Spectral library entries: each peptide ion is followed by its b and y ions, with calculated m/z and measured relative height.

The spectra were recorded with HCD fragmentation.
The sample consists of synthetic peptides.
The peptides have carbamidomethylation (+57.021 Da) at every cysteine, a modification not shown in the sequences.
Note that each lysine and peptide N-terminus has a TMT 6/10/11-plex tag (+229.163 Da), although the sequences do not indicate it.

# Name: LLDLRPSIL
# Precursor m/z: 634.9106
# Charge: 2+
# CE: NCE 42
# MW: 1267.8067
|m/e|I (%)|ion|
|:-:|:-:|:-:|
|132.102|2|y1|
|245.186|7|y2|
|332.218|2|y3|
|343.254|29|b1|
|420.779|12|b5++|
|429.271|18|y4|
|456.338|17|b2|
|469.305|1|b6++|
|512.821|3|b7++|
|569.363|5|b8++|
|571.365|100|b3|
|585.372|26|y5|
|684.449|11|b4|
|698.456|90|y6|
|813.483|7|y7|
|926.567|8|y8|
//

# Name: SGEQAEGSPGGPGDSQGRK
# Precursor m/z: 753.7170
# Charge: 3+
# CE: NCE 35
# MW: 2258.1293
|m/e|I (%)|ion|
|:-:|:-:|:-:|
|295.203|3|y3++|
|317.202|9|b1|
|374.224|6|b2|
|376.276|12|y1|
|402.748|100|y5++|
|503.266|22|b3|
|537.299|16|y8++|
|565.809|9|y9++|
|631.325|22|b4|
|642.847|50|y11++|
|686.363|6|y12++|
|702.362|22|b5|
|714.873|25|y13++|
|779.395|9|y14++|
|804.489|16|y5|
|814.913|9|y15++|
|831.405|28|b6|
|878.942|9|y16++|
|888.426|22|b7|
|942.438|6|b18++|
|971.974|9|y18++|
|975.458|47|b8|
|1073.590|9|y8|
|1129.532|9|b10|
|1186.554|9|b11|
|1187.633|9|y10|
|1284.686|22|y11|
|1428.739|6|y13|
|1455.655|22|b14|
//

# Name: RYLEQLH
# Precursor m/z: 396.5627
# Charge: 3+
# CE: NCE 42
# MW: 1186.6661
|m/e|I (%)|ion|
|:-:|:-:|:-:|
|156.077|100|y1|
|193.639|16|b1++|
|269.161|5|y2|
|275.171|9|b2++|
|331.713|9|b3++|
|386.271|7|b1|
|396.234|33|b4++|
|460.264|7|b5++|
|549.335|4|b2|
|662.419|4|b3|
|791.461|11|b4|
|919.520|2|b5|
//

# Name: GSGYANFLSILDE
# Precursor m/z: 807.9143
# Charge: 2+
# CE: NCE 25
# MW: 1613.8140
|m/e|I (%)|ion|
|:-:|:-:|:-:|
|148.060|17|y1|
|263.087|46|y2|
|376.171|77|y3|
|489.255|14|y4|
|576.288|11|y5|
|594.308|11|b4|
|665.346|20|b5|
|689.372|11|y6|
|779.389|86|b6|
|926.457|71|b7|
|1039.541|100|b8|
|1126.573|63|b9|
|1239.657|69|b10|
|1352.741|11|b11|
//

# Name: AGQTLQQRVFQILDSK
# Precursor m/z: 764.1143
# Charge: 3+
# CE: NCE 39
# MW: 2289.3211
|m/e|I (%)|ion|
|:-:|:-:|:-:|
|120.081|9|immonium F|
|301.207|23|b1|
|358.229|9|b2|
|376.276|17|y1|
|463.308|100|y2|
|486.287|14|b3|
|556.822|14|b8++|
|578.335|23|y3|
|587.335|17|b4|
|606.357|3|b9++|
|679.891|3|b10++|
|691.419|20|y4|
|700.419|14|b5|
|743.920|14|b11++|
|800.462|9|b12++|
|804.503|9|y5|
|828.478|9|b6|
|857.004|6|b13++|
|903.028|3|y13++|
|914.518|34|b14++|
|932.561|3|y6|
|956.536|3|b7|
|967.057|6|y14++|
|995.568|9|y15++|
|1079.630|6|y7|
//

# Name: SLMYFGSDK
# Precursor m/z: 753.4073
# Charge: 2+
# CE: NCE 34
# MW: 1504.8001
|m/e|I (%)|ion|
|:-:|:-:|:-:|
|317.202|38|b1|
|376.276|100|y1|
|430.286|48|b2|
|491.303|10|y2|
|561.327|56|b3|
|578.335|8|y3|
|635.356|40|y4|
|724.390|37|b4|
|782.425|36|y5|
|871.459|15|b5|
|928.480|6|b6|
|945.488|24|y6|
|1076.528|11|y7|
|1130.539|16|b8|
|1189.612|8|y8|
//

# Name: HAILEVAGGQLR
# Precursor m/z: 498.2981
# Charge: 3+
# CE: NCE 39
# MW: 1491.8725
|m/e|I (%)|ion|
|:-:|:-:|:-:|
|175.119|18|y1|
|184.118|3|b1++|
|219.637|8|b2++|
|276.179|19|b3++|
|288.203|4|y2|
|332.721|18|b4++|
|367.229|41|b1|
|397.242|19|b5++|
|416.262|2|y3|
|438.266|100|b2|
|473.283|11|y4|
|530.305|70|y5|
|551.350|90|b3|
|601.342|81|y6|
|603.346|2|b10++|
|664.434|24|b4|
|700.410|28|y7|
|793.477|30|b5|
|829.453|16|y8|
|942.537|4|y9|
//

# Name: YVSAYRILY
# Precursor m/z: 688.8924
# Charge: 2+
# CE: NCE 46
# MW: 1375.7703
|m/e|I (%)|ion|
|:-:|:-:|:-:|
|182.081|10|y1|
|295.165|8|y2|
|393.234|87|b1|
|485.271|17|b6++|
|492.302|61|b2|
|541.813|3|b7++|
|564.350|9|y4|
|579.334|100|b3|
|650.371|91|b4|
|727.414|5|y5|
|798.451|5|y6|
|813.434|28|b5|
|885.483|8|y7|
|984.551|10|y8|
//

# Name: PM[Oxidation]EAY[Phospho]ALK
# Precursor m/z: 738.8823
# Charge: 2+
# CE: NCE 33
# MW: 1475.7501
|m/e|I (%)|ion|
|:-:|:-:|:-:|
|376.276|100|y1|
|474.258|19|b2|
|489.360|21|y2|
|560.397|22|y3|
|603.301|22|b3|
|674.338|15|b4|
|803.427|17|y4|
|874.464|39|y5|
|917.368|5|b5|
|988.405|6|b6|
|1003.506|10|y6|
|1101.489|18|b7|
//

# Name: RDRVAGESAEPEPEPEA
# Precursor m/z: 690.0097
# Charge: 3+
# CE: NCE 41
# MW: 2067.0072
|m/e|I (%)|ion|
|:-:|:-:|:-:|
|219.098|11|y2|
|316.150|100|y3|
|386.271|10|b1|
|442.767|4|b6++|
|501.298|12|b2|
|507.288|14|b7++|
|550.804|6|b8++|
|586.323|20|b9++|
|650.844|76|b10++|
|699.370|25|b11++|
|763.892|60|b12++|
|812.418|14|b13++|
|876.939|25|b14++|
//

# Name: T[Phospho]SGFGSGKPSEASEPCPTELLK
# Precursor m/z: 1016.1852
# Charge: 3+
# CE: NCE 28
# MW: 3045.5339
|m/e|I (%)|ion|
|:-:|:-:|:-:|
|376.276|84|y1|
|411.184|39|b1|
|465.297|10|y6++|
|489.360|23|y2|
|498.216|8|b2|
|545.312|9|y7++|
|555.238|6|b3|
|593.839|40|y8++|
|602.444|21|y3|
|630.823|58|b8++|
|702.306|9|b4|
|722.866|5|b10++|
|731.486|8|y4|
|787.387|24|b11++|
|822.905|23|b12++|
|866.421|15|b13++|
|893.958|15|y14++|
|929.587|62|y6|
|930.943|96|b14++|
|1059.484|20|b16++|
|1089.618|9|y7|
|1101.098|13|y16++|
|1144.614|9|y17++|
|1173.125|15|y18++|
|1186.670|100|y8|
|1223.056|7|b19++|
|1275.170|7|y20++|
|1315.713|7|y9|
|1318.686|28|y21++|
|1402.745|9|y10|
|1473.782|9|y11|
|1786.909|6|y14|
//

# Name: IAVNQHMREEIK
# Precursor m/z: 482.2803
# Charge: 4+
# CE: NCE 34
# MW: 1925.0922
|m/e|I (%)|ion|
|:-:|:-:|:-:|
|343.254|42|b1|
|376.276|42|y1|
|391.220|11|y7+++|
|414.291|100|b2|
|446.764|3|b6++|
|452.277|14|y5++|
|479.921|3|b10+++|
|489.360|16|y2|
|512.284|1|b7++|
|513.360|41|b3|
|517.797|57|y6++|
|586.326|52|y7++|
|590.335|2|b8++|
|618.402|6|y3|
|627.403|25|b4|
|650.356|16|y8++|
|654.856|1|b9++|
|707.377|17|y9++|
|719.377|5|b10++|
|747.445|9|y4|
|755.461|12|b5|
|756.911|2|y10++|
|775.919|2|b11++|
|792.430|6|y11++|
//

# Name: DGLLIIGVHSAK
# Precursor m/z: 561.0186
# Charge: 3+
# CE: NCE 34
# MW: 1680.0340
|m/e|I (%)|ion|
|:-:|:-:|:-:|
|336.206|45|y4++|
|345.197|5|b1|
|376.276|26|y1|
|385.740|2|y5++|
|402.219|4|b2|
|414.250|6|y6++|
|447.313|37|y2|
|470.793|5|y7++|
|515.303|32|b3|
|534.345|100|y3|
|574.355|6|b9++|
|617.871|4|b10++|
|628.387|92|b4|
|653.390|8|b11++|
|671.404|41|y4|
|741.471|75|b5|
|770.472|4|y5|
|827.494|19|y6|
|854.555|18|b6|
|911.576|59|b7|
|940.578|7|y7|
|1010.645|24|b8|
|1053.662|1|y8|
//

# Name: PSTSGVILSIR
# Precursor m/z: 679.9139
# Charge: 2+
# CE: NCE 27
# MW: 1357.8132
|m/e|I (%)|ion|
|:-:|:-:|:-:|
|175.119|100|y1|
|288.203|20|y2|
|414.255|22|b2|
|488.319|10|y4|
|515.303|15|b3|
|602.335|14|b4|
|758.425|37|b6|
|844.525|22|y8|
|871.509|42|b7|
|945.573|13|y9|
|984.593|23|b8|
|1032.605|12|y10|
|1071.625|18|b9|
|1184.709|23|b10|
//